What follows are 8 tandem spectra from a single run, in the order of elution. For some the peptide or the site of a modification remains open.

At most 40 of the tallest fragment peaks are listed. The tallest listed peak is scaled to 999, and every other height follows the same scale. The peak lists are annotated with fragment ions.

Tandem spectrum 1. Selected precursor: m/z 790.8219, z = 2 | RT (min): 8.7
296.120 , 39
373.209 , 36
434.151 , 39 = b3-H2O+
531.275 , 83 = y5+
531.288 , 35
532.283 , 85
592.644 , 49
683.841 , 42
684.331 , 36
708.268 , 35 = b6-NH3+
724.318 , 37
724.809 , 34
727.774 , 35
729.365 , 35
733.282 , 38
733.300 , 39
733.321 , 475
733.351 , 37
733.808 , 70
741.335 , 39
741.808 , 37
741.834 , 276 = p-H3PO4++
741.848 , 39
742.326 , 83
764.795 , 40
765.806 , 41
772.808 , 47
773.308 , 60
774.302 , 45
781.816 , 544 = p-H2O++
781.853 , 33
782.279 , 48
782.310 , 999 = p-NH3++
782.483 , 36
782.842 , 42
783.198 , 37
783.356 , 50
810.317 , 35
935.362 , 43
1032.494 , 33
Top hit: QRS[Phospho]ATTTGS[Phospho]PGTEK - 0.35 or QRSAT[Phospho]TTGS[Phospho]PGTEK - 0.10 or QRSATT[Phospho]TGS[Phospho]PGTEK - 0.05 or something else - 0.50
Measured neutral mass: 1579.629 Da

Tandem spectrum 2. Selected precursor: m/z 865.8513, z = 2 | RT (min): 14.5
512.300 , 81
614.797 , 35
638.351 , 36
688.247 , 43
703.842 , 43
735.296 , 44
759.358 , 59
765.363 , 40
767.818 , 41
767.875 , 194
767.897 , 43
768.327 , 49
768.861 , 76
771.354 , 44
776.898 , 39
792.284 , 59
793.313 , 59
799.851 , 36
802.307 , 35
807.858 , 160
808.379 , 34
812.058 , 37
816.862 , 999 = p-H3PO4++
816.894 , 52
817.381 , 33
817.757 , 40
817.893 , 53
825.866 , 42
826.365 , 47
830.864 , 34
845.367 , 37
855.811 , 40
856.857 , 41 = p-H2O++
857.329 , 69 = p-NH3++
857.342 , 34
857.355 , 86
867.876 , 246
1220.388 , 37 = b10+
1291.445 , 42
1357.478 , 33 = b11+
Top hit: RGLNSQS[Phospho]S[Phospho]DDHLNK - 0.20 or RGLNS[Phospho]QSS[Phospho]DDHLNK - 0.20 or RGLNS[Phospho]QS[Phospho]SDDHLNK - 0.15 or something else - 0.45
Measured neutral mass: 1729.688 Da

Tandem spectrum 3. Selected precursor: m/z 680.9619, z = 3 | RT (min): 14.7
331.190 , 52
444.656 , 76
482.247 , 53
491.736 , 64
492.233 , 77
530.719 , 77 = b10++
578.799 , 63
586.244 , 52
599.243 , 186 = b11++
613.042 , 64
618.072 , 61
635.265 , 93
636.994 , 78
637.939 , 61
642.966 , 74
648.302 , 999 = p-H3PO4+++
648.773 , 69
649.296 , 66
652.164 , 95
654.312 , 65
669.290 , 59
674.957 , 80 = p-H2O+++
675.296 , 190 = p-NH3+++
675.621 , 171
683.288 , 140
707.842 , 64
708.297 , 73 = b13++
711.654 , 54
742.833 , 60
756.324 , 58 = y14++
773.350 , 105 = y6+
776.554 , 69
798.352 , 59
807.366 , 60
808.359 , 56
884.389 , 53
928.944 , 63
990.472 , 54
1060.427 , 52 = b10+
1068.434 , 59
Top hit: EREDSGDAEAHAFKS[Phospho]PSK - 0.70 or EREDSGDAEAHAFKSPS[Phospho]K - 0.15
Organism: Homo sapiens | Measured neutral mass: 2039.864 Da

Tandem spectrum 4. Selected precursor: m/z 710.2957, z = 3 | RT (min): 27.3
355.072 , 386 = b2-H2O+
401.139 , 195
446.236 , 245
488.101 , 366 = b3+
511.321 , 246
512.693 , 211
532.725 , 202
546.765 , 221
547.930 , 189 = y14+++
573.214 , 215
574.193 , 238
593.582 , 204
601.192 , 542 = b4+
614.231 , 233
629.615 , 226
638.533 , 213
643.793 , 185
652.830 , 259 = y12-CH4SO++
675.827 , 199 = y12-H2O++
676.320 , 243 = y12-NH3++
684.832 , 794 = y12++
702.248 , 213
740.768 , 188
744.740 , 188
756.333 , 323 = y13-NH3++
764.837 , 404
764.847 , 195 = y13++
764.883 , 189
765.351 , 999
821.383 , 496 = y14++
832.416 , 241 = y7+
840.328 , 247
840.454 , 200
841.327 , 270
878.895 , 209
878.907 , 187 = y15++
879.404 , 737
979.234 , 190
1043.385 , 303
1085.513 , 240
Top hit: Y[Phospho]EDIC[Carbamidomethyl]PSTHNM[Oxidation]DVPNIK - 0.90
Error: +0.5 ppm | Measured neutral mass: 2127.865 Da

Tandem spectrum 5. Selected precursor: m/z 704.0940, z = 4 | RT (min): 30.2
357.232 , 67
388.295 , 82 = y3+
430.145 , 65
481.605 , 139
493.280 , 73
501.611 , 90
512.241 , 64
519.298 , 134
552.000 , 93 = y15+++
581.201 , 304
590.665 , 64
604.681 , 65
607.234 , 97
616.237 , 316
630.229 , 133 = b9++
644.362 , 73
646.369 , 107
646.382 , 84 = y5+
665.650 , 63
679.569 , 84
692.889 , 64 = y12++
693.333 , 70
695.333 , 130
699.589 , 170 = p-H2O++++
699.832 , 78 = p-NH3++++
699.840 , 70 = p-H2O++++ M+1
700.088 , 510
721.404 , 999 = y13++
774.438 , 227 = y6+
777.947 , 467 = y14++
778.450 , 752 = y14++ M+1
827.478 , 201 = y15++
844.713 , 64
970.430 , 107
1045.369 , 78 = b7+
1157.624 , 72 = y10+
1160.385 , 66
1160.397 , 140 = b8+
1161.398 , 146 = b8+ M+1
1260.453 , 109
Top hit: VKETTY[Phospho]Y[Phospho]DVLGVKPNATQEELKK - 0.60 or VKETT[Phospho]Y[Phospho]YDVLGVKPNATQEELKK - 0.10 or VKET[Phospho]TY[Phospho]YDVLGVKPNATQEELKK - 0.10 or something else - 0.20
Measured neutral mass: 2812.347 Da

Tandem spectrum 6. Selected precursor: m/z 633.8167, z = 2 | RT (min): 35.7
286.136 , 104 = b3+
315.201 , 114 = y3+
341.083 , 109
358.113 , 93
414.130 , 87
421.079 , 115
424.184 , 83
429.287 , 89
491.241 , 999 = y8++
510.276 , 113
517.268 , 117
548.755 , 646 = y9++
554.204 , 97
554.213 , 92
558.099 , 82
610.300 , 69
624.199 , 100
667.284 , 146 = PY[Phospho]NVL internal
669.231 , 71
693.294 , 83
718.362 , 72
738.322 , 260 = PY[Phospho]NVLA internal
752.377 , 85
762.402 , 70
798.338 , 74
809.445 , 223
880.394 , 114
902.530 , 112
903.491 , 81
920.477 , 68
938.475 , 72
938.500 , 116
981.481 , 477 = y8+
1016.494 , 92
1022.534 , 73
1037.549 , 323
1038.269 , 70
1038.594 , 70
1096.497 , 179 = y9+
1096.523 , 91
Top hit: GLDPY[Phospho]NVLAPK - 0.90
Error: +10.4 ppm | Organism: Homo sapiens | Measured neutral mass: 1265.619 Da

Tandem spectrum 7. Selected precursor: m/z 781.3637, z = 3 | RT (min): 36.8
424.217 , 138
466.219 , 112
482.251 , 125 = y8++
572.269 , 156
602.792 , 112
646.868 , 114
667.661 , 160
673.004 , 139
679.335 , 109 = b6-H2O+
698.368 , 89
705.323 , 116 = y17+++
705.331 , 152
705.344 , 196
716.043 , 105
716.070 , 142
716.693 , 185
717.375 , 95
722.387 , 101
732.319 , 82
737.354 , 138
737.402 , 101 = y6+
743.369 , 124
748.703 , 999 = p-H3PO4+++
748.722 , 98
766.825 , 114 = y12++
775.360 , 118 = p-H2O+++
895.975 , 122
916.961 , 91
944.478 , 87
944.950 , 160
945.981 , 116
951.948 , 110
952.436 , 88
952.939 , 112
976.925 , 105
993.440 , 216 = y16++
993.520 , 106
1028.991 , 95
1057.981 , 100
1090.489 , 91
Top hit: DLKPENILC[Carbamidomethyl]ES[Phospho]PEKVS[Phospho]PVK - 0.60 or something else - 0.40
Measured neutral mass: 2341.069 Da

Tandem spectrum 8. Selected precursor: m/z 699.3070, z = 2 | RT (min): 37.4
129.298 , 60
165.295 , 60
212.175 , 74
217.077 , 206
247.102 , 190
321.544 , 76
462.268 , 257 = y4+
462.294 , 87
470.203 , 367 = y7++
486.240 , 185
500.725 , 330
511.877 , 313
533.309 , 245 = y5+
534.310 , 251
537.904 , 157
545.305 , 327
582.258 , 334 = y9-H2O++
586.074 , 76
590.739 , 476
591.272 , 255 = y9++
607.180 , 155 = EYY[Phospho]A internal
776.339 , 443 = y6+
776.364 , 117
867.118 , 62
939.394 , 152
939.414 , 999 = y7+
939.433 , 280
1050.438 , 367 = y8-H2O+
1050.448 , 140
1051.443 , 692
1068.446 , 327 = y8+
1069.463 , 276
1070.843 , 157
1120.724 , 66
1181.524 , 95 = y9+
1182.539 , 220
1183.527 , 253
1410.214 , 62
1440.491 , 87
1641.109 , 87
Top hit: SEIEYY[Phospho]AMLAK - 0.99
Error: +0.6 ppm | Organism: Homo sapiens | Measured neutral mass: 1396.599 Da

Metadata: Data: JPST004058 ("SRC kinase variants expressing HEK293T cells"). Sampled organism(s): Homo sapiens. Experimental condition: strain: HEK293T; material: cell lysate; extract: TiO2 phosphopeptide enrichment. Digestion was done with trypsin.